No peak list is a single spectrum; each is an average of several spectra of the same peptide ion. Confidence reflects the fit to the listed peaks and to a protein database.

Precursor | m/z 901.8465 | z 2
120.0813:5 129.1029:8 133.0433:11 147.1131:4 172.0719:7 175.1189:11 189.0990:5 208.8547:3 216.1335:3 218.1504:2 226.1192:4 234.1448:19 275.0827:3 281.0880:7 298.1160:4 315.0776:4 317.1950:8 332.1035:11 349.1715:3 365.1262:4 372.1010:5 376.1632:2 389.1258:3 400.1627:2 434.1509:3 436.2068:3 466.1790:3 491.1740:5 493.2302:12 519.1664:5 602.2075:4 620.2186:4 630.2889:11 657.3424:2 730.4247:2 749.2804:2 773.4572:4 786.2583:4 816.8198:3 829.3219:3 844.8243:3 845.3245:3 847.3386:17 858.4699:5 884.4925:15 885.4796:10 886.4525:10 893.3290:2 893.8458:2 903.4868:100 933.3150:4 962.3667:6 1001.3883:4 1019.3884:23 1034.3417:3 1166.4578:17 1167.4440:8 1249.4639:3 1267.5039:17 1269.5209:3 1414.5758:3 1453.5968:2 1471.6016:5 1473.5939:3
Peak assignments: 120.0813 is imm(F), 129.1029 is y1-H2O, 133.0433 is imm(C(cam)), 147.1131 is y1, 172.0719 is b2, 216.1335 is y2-H2O, 234.1448 is y2, 275.0827 is int(GC(+57.02)G), 315.0776 is b3-NH3, 332.1035 is b3, 349.1715 is y3, 365.1262 is int(C(+57.02)GF), 372.1010 is b4-NH3, 389.1258 is b4, 436.2068 is y4, 466.1790 is int(C(+57.02)GFT), 493.2302 is y5, 519.1664 is b5-NH3, 620.2186 is b6-NH3, 630.2889 is y6, 829.3219 is y8-H2O, 844.8243 is y16 2+, 845.3245 is y16 2+ M+1, 847.3386 is y8, 893.3290 is precursor-NH3 2+, 893.8458 is precursor-NH3 2+ M+1, 962.3667 is y9, 1001.3883 is y10-H2O, 1019.3884 is y10, 1166.4578 is y11, 1167.4440 is y11 M+1, 1267.5039 is y12, 1414.5758 is y13, 1453.5968 is y14-H2O, 1471.6016 is y14
Assignment: NGC(+57.02)GFTFGDGC(+57.02)HGSDSK (near certain)
Molecular formula: C72H103N23O28S2
Explained intensity: 51%
Backbone bonds with an ion: 15 of 16
From protein: Respiratory nitrate reductase 2 beta chain (narY, P19318)
Position in protein: 474-490
Order taken from the database: G10-C11

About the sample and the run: The specimen is from Escherichia coli. For these spectra the fragmentation method was HCD.